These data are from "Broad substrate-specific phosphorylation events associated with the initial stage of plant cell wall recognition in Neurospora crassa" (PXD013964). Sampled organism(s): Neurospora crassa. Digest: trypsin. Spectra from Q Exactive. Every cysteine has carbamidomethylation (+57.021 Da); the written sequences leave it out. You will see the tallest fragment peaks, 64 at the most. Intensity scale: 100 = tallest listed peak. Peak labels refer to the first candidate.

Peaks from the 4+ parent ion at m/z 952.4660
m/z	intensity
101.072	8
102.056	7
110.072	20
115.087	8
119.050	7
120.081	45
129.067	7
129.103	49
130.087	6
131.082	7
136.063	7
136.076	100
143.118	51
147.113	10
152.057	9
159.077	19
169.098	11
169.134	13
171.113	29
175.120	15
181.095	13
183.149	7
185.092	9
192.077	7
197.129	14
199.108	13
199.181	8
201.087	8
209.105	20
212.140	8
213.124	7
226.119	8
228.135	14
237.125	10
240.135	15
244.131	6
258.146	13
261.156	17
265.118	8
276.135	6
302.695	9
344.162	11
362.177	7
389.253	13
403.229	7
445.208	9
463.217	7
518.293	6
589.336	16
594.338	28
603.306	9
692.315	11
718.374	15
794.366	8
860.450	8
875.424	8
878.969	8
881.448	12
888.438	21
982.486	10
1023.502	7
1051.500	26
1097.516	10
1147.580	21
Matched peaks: 147.113 -> y1; 261.156 -> y2; 131.082 -> y2(2+); 389.253 -> y3; 518.293 -> y4; 589.336 -> y5; 718.374 -> y6; 881.448 -> y7; 982.486 -> y8; 1097.516 -> y9; 1147.580 -> y20(2+); 159.077 -> b2; 258.146 -> b3; 692.315 -> b6; 888.438 -> b8; 1051.500 -> b9; 129.103 -> y1-H2O; 130.087 -> y1-NH3; 244.131 -> y2-NH3; 240.135 -> b3-H2O; 594.338 -> b6-H3PO4; 1023.502 -> a9; 143.118 -> internal-AV-CO; 169.098 -> internal-PA; 169.134 -> internal-VP-CO; 171.113 -> internal-AV; 197.129 -> internal-VP; 199.108 -> internal-PT; 201.087 -> internal-EA; 237.125 -> internal-TY-CO; 265.118 -> internal-TY; 463.217 -> internal-PTYT; 794.366 -> internal-PRT[+79.9663]PVY; 102.056 -> immonium E; 136.076 -> immonium Y
Assignment: SAVPRT[+79.9663]PVYPTYTPPVRPAVTESYDTYEAEKNK
Assignment confidence: 85%
Mods: phosphorylation on T6
Molecular formula: C168H257N42O57P
Monoisotopic mass: 3805.8240 Da
Share of listed intensity explained: 67%
Measured neutral mass: 3805.835 Da
Order taken from the database: S1-A2, P4-T6, P7-V8, P10-T13, P14-Y24